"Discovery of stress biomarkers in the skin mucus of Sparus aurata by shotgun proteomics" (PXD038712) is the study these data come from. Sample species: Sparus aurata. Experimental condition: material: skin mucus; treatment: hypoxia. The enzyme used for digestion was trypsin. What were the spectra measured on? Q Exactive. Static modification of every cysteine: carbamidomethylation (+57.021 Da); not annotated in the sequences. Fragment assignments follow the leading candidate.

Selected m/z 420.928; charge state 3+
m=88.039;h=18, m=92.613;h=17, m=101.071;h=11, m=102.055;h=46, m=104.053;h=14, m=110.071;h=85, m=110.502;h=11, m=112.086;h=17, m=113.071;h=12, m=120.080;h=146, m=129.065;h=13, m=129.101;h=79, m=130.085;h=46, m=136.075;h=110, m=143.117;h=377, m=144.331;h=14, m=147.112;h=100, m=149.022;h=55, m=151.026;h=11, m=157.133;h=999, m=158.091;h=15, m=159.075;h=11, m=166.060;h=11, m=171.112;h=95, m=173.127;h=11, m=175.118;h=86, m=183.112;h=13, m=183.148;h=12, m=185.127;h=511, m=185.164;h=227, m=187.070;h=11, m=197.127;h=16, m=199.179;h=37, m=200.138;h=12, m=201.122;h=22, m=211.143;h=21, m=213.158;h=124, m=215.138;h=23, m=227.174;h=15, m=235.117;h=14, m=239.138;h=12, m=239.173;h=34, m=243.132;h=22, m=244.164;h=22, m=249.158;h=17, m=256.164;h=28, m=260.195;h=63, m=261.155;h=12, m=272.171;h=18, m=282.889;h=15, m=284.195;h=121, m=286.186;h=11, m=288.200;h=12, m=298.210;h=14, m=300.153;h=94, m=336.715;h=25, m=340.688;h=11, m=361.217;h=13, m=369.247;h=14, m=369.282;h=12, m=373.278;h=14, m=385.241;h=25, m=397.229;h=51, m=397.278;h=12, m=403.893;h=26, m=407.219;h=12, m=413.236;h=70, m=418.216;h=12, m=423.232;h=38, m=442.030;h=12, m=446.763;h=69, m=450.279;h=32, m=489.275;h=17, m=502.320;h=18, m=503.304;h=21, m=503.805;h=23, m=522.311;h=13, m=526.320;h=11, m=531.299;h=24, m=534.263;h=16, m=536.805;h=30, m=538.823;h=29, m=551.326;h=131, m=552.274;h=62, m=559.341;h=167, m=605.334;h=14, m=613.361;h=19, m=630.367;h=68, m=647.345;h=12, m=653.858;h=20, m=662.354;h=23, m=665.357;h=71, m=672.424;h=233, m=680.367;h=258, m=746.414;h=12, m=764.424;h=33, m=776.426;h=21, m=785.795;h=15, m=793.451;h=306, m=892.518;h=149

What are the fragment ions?
| m/z | ion |
|---|---|
| 147.112 | y_1 |
| 450.279 | y_3 |
| 551.326 | y_4 |
| 680.367 | y_5 |
| 340.688 | y_5++ |
| 793.451 | y_6 |
| 397.229 | y_6++ |
| 892.518 | y_7 |
| 446.763 | y_7++ |
| 503.304 | y_8++ |
| 538.823 | y_9++ |
| 185.127 | b_2 |
| 256.164 | b_3 |
| 369.247 | b_4 |
| 129.101 | y_1-H2O |
| 130.085 | y_1-NH3 |
| 286.186 | y_2-NH3 |
| 662.354 | y_5-H2O |
| 776.426 | y_6-NH3 |
| 157.133 | a_2 |
| 185.164 | int LV-CO |
| 213.158 | int LV |
| 215.138 | int IE-CO |
| 243.132 | int IE |
| 284.195 | int ALV |
| 298.210 | int IAL |
| 397.278 | int IALV |
| 534.263 | int ETFR |
| 102.055 | imm(E) |
| 112.086 | imm(R-NH3) |
| 120.080 | imm(F) |
| 503.805 | y_8++ isotope |

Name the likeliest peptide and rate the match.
{"AIALVIETFRK": "near certain"}

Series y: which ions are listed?
y1, y3, y4, y5, y6, y7, y8 and y9.